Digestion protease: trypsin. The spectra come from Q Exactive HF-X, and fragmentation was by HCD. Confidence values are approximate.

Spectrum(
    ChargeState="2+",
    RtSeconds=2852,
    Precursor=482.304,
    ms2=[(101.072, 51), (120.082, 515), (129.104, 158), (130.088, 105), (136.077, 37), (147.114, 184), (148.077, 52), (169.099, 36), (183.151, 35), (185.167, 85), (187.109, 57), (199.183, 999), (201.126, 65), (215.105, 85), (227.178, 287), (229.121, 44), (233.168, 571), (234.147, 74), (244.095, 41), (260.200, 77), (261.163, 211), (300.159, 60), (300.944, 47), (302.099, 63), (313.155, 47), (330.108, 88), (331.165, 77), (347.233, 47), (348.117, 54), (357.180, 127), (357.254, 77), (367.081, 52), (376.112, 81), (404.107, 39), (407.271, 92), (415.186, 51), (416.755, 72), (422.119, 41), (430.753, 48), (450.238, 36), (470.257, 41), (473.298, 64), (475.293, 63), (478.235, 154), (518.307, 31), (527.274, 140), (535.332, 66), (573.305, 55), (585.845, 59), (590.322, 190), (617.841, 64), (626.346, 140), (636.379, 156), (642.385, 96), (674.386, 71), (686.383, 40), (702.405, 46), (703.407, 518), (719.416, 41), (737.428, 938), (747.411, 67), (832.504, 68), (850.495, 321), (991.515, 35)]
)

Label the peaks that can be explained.
ion	m/z
a2	199.183
y6	737.428
int. FI-CO	233.168
imm(F)	120.082
b2	227.178
int. FI	261.163
y1	147.114
y1-H2O	129.104
y5	636.379
int. TTQF	478.235
y1-NH3	130.088
y3	407.271
int. TTQ	331.165
y2	260.200
y7-H2O 2+	416.755
y7-H2O	832.504
y4	535.332
prec-H2O 2+	473.298
imm(Q)	101.072
int. TTQ-H2O	313.155
y6-H2O	719.416
y4-NH3	518.307

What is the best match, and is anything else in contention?
LLTTQFIK, 99%

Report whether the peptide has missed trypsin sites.
There are none.

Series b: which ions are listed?
b2.